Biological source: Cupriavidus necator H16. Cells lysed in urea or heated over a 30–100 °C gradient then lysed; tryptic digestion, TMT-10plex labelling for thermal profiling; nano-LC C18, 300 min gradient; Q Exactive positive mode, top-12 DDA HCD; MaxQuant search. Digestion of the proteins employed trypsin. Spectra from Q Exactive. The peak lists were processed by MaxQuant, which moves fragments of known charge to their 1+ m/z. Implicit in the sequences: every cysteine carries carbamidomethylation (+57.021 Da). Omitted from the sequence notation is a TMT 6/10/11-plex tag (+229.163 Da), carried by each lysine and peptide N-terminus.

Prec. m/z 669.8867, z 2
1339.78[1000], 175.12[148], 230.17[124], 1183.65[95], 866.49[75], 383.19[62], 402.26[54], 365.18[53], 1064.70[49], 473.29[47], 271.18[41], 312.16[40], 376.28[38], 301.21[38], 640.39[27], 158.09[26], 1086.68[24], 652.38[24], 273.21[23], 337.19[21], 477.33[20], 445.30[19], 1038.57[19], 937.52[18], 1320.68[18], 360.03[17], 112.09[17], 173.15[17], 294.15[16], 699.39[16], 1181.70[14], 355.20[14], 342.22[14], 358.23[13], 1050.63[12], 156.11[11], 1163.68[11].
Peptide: ATAPEYTK
Est. probability: 99%
Modified residues: only the fixed ones | Precursor mass error: -0.6 ppm | Share of listed intensity explained: 23% | Protein match: ABC-type transporter, periplasmic component: HAAT family (H16_A3630, Q0K5N4) | Location: 132-139 | Protein's organism: Cupriavidus necator | Order taken from the database: P4-E5
Peak annotations: 376.28 = y1+, 477.33 = y2+, 640.39 = y3+, 866.49 = y5+, 937.52 = y6+, 1038.57 = y7+, 301.21 = b1+, 402.26 = b2+, 473.29 = b3+, 699.39 = b5+, 273.21 = a1+, 445.30 = a3+, 230.17 = whole tag